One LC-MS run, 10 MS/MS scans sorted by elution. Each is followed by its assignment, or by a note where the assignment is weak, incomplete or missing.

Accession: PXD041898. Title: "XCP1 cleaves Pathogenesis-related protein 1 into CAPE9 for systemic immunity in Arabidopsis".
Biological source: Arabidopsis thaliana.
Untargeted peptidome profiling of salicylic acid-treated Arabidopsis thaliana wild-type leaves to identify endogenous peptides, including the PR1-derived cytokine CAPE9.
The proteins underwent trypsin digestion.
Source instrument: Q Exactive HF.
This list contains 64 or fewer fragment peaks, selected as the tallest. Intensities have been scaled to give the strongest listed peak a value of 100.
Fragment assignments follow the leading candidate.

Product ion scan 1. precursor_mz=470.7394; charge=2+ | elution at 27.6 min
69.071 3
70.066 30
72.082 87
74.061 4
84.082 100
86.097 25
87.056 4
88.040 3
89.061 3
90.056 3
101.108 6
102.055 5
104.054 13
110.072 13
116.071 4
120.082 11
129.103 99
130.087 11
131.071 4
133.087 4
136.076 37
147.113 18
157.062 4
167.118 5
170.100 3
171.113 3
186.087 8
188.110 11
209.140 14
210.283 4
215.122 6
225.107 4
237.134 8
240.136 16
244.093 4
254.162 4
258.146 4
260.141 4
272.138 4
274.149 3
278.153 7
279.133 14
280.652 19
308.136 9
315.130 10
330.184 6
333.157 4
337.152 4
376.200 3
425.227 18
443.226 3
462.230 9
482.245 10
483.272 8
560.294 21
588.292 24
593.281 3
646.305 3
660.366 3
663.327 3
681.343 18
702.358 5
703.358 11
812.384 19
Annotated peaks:
  147.113 y1 +K
  278.153 y2 +M
  425.227 y3 +F
  482.245 y4 +G
  681.343 y6 +AQ
  812.384 y7 +M
  260.141 b2 +KM
  663.327 b6
  129.103 y1-H2O
  130.087 y1-NH3
  593.281 y5-NH3
  646.305 b6-NH3
  101.108 a1
  462.230 parent-NH3²⁺
  84.082 K-NH3 immonium
  104.054 M immonium
  120.082 F immonium
Likeliest peptide: KMAQGFMK
Confidence: 99%
Lower-ranked matches: nothing close
Modifications: none | Elemental formula: C41H69N11O10S2 | Share of listed intensity explained: 42% | Precursor neutral mass: 939.464 Da

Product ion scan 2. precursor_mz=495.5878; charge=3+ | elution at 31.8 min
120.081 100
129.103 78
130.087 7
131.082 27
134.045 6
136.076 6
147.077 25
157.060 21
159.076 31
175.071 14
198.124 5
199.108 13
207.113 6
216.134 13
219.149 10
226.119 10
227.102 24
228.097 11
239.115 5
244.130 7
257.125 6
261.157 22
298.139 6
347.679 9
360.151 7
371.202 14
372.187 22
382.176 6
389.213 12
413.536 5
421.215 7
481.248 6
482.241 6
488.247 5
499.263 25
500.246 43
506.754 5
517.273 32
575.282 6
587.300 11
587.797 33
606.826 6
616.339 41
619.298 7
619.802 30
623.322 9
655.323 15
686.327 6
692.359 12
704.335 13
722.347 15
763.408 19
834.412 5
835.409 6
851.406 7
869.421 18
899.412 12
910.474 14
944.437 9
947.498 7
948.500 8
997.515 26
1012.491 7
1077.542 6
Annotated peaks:
  261.157 y2 +NK
  131.082 y2²⁺
  389.213 y3 +Q
  517.273 y4 +Q
  616.339 y5 +V
  763.408 y6 +F
  910.474 y7 +F
  997.515 y8 +S
  499.263 y8²⁺
  606.826 y10²⁺ +SK
  692.359 y12²⁺ +GN
  159.076 b2 +TG
  360.151 b4 +NS
  488.247 b5 +K
  575.282 b6 +S
  722.347 b7 +F
  869.421 b8 +F
  129.103 y1-H2O
  130.087 y1-NH3
  244.130 y2-NH3
  371.202 y3-H2O
  372.187 y3-NH3
  500.246 y4-NH3
  655.323 y11-NH3²⁺
  704.335 b7-H2O
  851.406 b8-H2O
  198.124 SK-H2O internal
  216.134 SK internal
  257.125 QQ internal
  382.176 SFF internal
  481.248 SFFV internal
  120.081 F immonium
Likeliest peptide: TGNSKSFFVQQNK
Confidence: 99%
Lower-ranked matches: nothing close
Modifications: none | Elemental formula: C65H101N19O21 | Share of listed intensity explained: 65% | Taxon: Arabidopsis thaliana | Precursor neutral mass: 1483.742 Da

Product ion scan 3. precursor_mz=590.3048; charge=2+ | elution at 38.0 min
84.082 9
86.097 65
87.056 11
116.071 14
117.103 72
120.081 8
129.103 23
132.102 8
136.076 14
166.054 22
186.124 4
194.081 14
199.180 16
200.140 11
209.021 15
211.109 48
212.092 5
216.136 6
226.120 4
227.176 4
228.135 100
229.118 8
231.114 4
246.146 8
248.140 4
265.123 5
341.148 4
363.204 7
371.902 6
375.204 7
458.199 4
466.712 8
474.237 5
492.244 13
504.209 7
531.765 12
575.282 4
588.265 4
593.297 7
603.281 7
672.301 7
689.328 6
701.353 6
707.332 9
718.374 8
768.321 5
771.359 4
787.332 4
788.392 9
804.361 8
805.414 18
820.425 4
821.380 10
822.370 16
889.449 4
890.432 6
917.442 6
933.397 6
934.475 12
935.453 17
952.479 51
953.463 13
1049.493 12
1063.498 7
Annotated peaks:
  132.102 y1 +L
  246.146 y2 +N
  718.374 y6
  805.414 y7 +S
  952.479 y8 +F
  228.135 b2 +VQ
  375.204 b3 +F
  820.425 b7
  934.475 b8 +N
  229.118 y2-NH3
  788.392 y7-NH3
  935.453 y8-NH3
  1063.498 y9-NH3
  531.765 y9-H2O²⁺
  211.109 b2-NH3
  917.442 b8-NH3
  200.140 a2
  216.136 SK internal
  363.204 FSK internal
  492.244 FSKE internal
  84.082 K-NH3 immonium
  86.097 L/I immonium
  87.056 N immonium
  120.081 F immonium
Likeliest peptide: VQFSKETNNL
Confidence: 99%
Lower-ranked matches: nothing close
Modifications: none | Elemental formula: C51H82N14O18 | Share of listed intensity explained: 54% | Taxon: Arabidopsis thaliana | Precursor neutral mass: 1178.595 Da

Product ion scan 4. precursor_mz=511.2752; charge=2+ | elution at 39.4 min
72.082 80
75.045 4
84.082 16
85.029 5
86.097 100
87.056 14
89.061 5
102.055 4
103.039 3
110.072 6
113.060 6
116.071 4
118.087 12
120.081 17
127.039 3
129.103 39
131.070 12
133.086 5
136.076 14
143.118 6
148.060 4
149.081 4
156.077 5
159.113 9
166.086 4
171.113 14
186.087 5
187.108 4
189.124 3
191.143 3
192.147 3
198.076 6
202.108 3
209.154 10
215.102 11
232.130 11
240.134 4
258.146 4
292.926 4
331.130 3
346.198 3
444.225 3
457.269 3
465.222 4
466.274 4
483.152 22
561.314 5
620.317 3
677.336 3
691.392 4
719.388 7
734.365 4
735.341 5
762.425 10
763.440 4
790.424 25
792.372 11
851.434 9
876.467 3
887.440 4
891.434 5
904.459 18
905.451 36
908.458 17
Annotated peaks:
  118.087 y1 +V
  232.130 y2 +N
  851.434 y8
  908.458 y9 +G
  171.113 b2 +LG
  258.146 b3 +S
  561.314 b5 +FR
  719.388 b7 +SA
  790.424 b8 +A
  904.459 b9 +N
  215.102 y2-NH3
  891.434 y9-NH3
  240.134 b3-H2O
  887.440 b9-NH3
  444.225 b9-NH3²⁺
  143.118 a2
  691.392 a7
  762.425 a8
  876.467 a9
  186.087 AN internal
  72.082 V immonium
  86.097 L/I immonium
  87.056 N immonium
  120.081 F immonium
Likeliest peptide: LGSFRSAANV
Confidence: 99%
Lower-ranked matches: nothing close
Modifications: none | Elemental formula: C44H72N14O14 | Share of listed intensity explained: 57% | Precursor neutral mass: 1020.536 Da

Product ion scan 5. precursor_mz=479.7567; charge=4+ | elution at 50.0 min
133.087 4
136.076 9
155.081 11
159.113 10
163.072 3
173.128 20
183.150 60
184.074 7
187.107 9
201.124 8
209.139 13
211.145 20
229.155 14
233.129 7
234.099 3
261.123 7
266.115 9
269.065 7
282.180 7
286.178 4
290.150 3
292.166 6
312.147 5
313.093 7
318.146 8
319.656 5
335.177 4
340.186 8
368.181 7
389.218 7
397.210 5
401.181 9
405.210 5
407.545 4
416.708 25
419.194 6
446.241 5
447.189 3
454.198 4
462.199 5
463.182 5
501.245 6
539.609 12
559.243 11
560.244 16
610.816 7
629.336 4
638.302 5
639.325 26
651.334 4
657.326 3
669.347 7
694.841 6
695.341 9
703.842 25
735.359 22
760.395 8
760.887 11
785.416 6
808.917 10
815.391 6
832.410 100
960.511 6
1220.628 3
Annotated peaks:
  501.245 y3 +YRY
  638.302 y4 +H
  319.656 y4²⁺
  735.359 y5 +P
  368.181 y5²⁺
  832.410 y6 +P
  416.708 y6²⁺
  960.511 y7 +K
  1220.628 y9 +PY
  610.816 y9²⁺
  407.545 y9³⁺
  639.325 y10²⁺ +G
  703.842 y11²⁺ +E
  760.395 y12²⁺ +I
  808.917 y13²⁺ +P
  539.609 y13³⁺
  187.107 b2 +VS
  815.391 y6-NH3
  694.841 y11-H2O²⁺
  695.341 y11-NH3²⁺
  282.180 b3-H2O
  159.113 a2
  155.081 GP internal
  173.128 SI-CO internal
  183.150 IP-CO internal
  201.124 SI internal
  211.145 IP internal
  233.129 PY-CO internal
  261.123 PY internal
  292.166 YK internal
  318.146 GPY internal
  340.186 PIE internal
  389.218 PYK internal
  397.210 PIEG internal
  446.241 GPYK internal
  447.189 EGPY internal
  651.334 PPHYR internal
  657.326 PIEGPY internal
  136.076 Y immonium
Likeliest peptide: VSIPIEGPYKPPHYRY
Confidence: 99%
Lower-ranked matches: nothing close
Modifications: none | Elemental formula: C92H134N22O23 | Share of listed intensity explained: 75% | Precursor neutral mass: 1914.998 Da

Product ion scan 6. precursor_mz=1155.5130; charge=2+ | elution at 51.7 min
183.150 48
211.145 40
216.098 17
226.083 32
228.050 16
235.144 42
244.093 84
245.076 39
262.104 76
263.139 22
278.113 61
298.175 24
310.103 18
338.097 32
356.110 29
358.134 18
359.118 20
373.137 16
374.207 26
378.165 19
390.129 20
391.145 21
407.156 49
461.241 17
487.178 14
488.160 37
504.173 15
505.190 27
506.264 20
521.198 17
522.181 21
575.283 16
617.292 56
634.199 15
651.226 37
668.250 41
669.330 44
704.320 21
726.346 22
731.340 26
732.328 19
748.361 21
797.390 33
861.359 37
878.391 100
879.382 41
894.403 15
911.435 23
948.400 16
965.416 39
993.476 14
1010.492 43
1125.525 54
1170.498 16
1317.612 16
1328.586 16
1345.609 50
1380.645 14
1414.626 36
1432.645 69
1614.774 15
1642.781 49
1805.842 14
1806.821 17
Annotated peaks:
  262.104 y2 +NE
  391.145 y3 +E
  505.190 y4 +N
  668.250 y5 +Y
  878.391 y7 +PI
  965.416 y8 +S
  263.139 b2 +YV
  378.165 b3 +D
  506.264 b4 +K
  669.330 b5 +Y
  726.346 b6 +G
  797.390 b7 +A
  911.435 b8 +N
  1010.492 b9 +V
  1125.525 b10 +D
  1345.609 b12 +GY
  1432.645 b13 +S
  1642.781 b15 +PI
  1805.842 b16 +Y
  244.093 y2-H2O
  245.076 y2-NH3
  373.137 y3-H2O
  487.178 y4-H2O
  488.160 y4-NH3
  651.226 y5-NH3
  861.359 y7-NH3
  948.400 y8-NH3
  894.403 b8-NH3
  993.476 b9-NH3
  1328.586 b12-NH3
  1414.626 b13-H2O
  235.144 a2
  1317.612 a12
  1614.774 a15
  183.150 PI-CO internal
  211.145 PI internal
  278.113 YN internal
  298.175 SPI internal
  358.134 NEN internal
  374.207 PIY internal
  407.156 YNE internal
  461.241 YSPI internal
  521.198 YNEN internal
  617.292 PIYNE internal
  731.340 PIYNEN internal
Likeliest peptide: YVDKYGANVDGYSPIYNENE
Confidence: 99%
Lower-ranked matches: nothing close
Modifications: none | Elemental formula: C103H144N24O37 | Share of listed intensity explained: 80% | Taxon: Arabidopsis thaliana | Precursor neutral mass: 2309.011 Da

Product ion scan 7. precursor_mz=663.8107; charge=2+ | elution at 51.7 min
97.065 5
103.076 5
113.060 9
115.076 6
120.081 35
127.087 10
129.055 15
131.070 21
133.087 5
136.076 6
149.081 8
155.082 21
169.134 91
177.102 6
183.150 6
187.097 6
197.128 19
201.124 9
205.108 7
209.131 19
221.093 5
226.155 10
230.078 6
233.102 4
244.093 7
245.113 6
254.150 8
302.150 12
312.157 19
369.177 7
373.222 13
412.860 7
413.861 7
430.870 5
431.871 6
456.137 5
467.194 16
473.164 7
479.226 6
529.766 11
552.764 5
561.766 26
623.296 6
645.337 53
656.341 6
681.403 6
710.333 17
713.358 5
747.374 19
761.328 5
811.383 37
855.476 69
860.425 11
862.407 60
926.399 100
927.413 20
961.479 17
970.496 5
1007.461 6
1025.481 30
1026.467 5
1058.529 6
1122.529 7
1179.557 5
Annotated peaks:
  467.194 y4
  623.296 y5 +R
  710.333 y6 +S
  811.383 y7 +T
  926.399 y8 +D
  1025.481 y9 +V
  1122.529 y10 +P
  561.766 y10²⁺
  1179.557 y11 +G
  302.150 b3 +FGP
  860.425 b8
  747.374 y7-CH4SO
  862.407 y8-CH4SO
  961.479 y9-CH4SO
  1007.461 y9-H2O
  1058.529 y10-CH4SO
  529.766 y10-CH4SO²⁺
  552.764 y10-H2O²⁺
  177.102 a2
  254.150 GPV internal
  312.157 PVD internal
  369.177 GPVD internal
  656.341 PVDTSR internal
  120.081 F immonium
Likeliest peptide: FGPVDTSRPGM(ox)F
Confidence: 75%
Lower-ranked matches: FGPVDTSRP(ox)GMF, 20%
The fragments leave the site open.
Taxon: Arabidopsis thaliana | Precursor neutral mass: 1325.607 Da

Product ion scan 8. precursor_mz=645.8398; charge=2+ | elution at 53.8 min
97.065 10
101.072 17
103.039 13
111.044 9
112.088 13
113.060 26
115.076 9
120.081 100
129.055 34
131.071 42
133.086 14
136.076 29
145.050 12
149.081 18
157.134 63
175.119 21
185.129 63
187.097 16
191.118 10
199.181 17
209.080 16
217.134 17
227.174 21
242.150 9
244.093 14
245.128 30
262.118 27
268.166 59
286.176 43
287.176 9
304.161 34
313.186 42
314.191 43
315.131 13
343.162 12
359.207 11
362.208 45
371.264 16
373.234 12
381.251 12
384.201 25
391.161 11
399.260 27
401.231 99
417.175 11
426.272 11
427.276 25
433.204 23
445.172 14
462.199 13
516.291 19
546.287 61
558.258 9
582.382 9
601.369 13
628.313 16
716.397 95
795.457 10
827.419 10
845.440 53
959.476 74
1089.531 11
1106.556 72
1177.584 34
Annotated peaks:
  175.119 y1 +R
  304.161 y2 +E
  433.204 y3 +E
  546.287 y4 +I
  716.397 y6 +AV
  845.440 y7 +E
  959.476 y8 +N
  1106.556 y9 +F
  1177.584 y10 +A
  185.129 b2 +IA
  827.419 y7-H2O
  1089.531 y9-NH3
  314.191 b3-H2O
  558.258 b5-NH3
  628.313 b6-H2O
  157.134 a2
  244.093 NE internal
  262.118 FN internal
  315.131 NEA internal
  391.161 FNE internal
  462.199 AFNE internal
  112.088 R-NH3 immonium
  120.081 F immonium
Likeliest peptide: IAFNEAVIEER
Confidence: 99%
Lower-ranked matches: nothing close
Modifications: none | Elemental formula: C57H91N15O19 | Share of listed intensity explained: 49% | Precursor neutral mass: 1289.665 Da

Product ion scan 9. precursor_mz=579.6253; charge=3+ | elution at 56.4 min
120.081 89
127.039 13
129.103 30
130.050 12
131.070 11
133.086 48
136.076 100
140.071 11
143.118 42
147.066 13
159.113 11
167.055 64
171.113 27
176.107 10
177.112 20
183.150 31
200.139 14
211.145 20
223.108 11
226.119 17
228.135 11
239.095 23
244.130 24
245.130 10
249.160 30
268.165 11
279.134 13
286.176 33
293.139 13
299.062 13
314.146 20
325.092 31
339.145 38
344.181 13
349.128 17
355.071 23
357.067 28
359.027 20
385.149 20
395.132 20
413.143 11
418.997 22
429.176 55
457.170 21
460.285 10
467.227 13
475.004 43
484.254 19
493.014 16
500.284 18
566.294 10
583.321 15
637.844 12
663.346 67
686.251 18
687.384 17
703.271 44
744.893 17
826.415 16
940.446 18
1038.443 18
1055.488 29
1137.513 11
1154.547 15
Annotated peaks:
  344.181 y3 +PDL
  500.284 y4 +R
  663.346 y5 +Y
  826.415 y6 +Y
  940.446 y7 +N
  1055.488 y8 +D
  1154.547 y9 +V
  171.113 b2 +AV
  484.254 b5 +ANQ
  583.321 b6 +V
  1038.443 y8-NH3
  1137.513 y9-NH3
  467.227 b5-NH3
  566.294 b6-NH3
  143.118 a2
  314.146 ANQ internal
  136.076 Y immonium
Likeliest peptide: AVANQVVDNYYRPDL
Confidence: 99%
Lower-ranked matches: nothing close
Modifications: none | Elemental formula: C77H117N21O25 | Share of listed intensity explained: 29% | Taxon: Arabidopsis thaliana | Precursor neutral mass: 1735.854 Da

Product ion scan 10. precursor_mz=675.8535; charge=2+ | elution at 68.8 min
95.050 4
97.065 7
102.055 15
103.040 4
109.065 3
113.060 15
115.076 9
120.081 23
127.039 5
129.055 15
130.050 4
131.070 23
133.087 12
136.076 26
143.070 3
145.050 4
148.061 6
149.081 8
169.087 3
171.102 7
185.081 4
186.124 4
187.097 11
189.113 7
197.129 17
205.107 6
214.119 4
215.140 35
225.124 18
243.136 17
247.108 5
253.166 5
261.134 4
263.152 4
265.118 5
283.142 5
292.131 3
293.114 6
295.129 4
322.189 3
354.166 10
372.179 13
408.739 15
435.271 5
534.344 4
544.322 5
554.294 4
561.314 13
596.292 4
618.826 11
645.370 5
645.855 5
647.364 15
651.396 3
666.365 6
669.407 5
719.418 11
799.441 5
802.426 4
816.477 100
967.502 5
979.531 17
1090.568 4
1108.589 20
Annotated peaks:
  322.189 y2 +RF
  435.271 y3 +L
  534.344 y4 +V
  719.418 y6 +GQ
  816.477 y7 +P
  408.739 y7²⁺
  979.531 y8 +Y
  1108.589 y9 +E
  243.136 b2 +EI
  372.179 b3 +E
  645.370 y5-NH3
  799.441 y7-NH3
  1090.568 y9-H2O
  225.124 b2-H2O
  354.166 b3-H2O
  102.055 a1
  215.140 a2
  265.118 EY-CO internal
  283.142 PGQ internal
  293.114 EY internal
  651.396 PGQVLR internal
  120.081 F immonium
  136.076 Y immonium
Likeliest peptide: EIEYPGQVLRF
Confidence: 99%
Lower-ranked matches: nothing close
Modifications: none | Elemental formula: C63H95N15O18 | Share of listed intensity explained: 56% | Precursor neutral mass: 1349.692 Da